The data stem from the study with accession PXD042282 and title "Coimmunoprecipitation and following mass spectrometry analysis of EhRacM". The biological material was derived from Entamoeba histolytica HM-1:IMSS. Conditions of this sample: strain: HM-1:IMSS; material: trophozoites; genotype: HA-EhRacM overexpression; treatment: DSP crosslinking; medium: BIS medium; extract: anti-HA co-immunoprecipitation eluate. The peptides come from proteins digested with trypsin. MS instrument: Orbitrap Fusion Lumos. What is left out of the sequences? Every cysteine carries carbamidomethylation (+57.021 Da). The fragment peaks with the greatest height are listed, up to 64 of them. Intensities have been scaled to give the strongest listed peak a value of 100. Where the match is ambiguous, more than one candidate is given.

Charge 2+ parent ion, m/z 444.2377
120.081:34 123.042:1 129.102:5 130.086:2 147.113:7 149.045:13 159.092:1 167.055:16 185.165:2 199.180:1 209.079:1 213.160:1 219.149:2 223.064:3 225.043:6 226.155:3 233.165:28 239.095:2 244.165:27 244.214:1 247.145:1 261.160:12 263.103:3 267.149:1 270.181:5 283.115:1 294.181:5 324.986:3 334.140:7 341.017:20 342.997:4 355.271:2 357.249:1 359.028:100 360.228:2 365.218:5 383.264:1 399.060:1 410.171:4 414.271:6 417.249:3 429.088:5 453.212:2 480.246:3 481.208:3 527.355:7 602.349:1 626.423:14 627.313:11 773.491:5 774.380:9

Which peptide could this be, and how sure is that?
1) IFFDAFK	99%

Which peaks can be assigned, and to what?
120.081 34 imm F
123.042 1 none
129.102 5 y1-H2O
130.086 2 y1-NH3
147.113 7 y1
149.045 13 none
159.092 1 none
167.055 16 none
185.165 2 none
199.180 1 none
209.079 1 none
213.160 1 none
219.149 2 none
223.064 3 none
225.043 6 none
226.155 3 none
233.165 28 a2
239.095 2 none
244.165 27 none
244.214 1 none
247.145 1 none
261.160 12 b2
263.103 3 none
267.149 1 none
270.181 5 none
283.115 1 none
294.181 5 y2
324.986 3 none
334.140 7 int(FDA)
341.017 20 none
342.997 4 none
355.271 2 none
357.249 1 none
359.028 100 none
360.228 2 none
365.218 5 y3
383.264 1 none
399.060 1 none
410.171 4 int(FFD)
414.271 6 none
417.249 3 none
429.088 5 none
453.212 2 none
480.246 3 y4
481.208 3 int(FFDA)
527.355 7 none
602.349 1 none
626.423 14 none
627.313 11 y5
773.491 5 none
774.380 9 y6
Looks chimeric with: LFVIGLPK, charge 2, m/z 443.79; its peaks: y2 244.165, y3 357.249, b3 360.228, y4 414.271, y5 527.355, y6 626.423, y7 773.491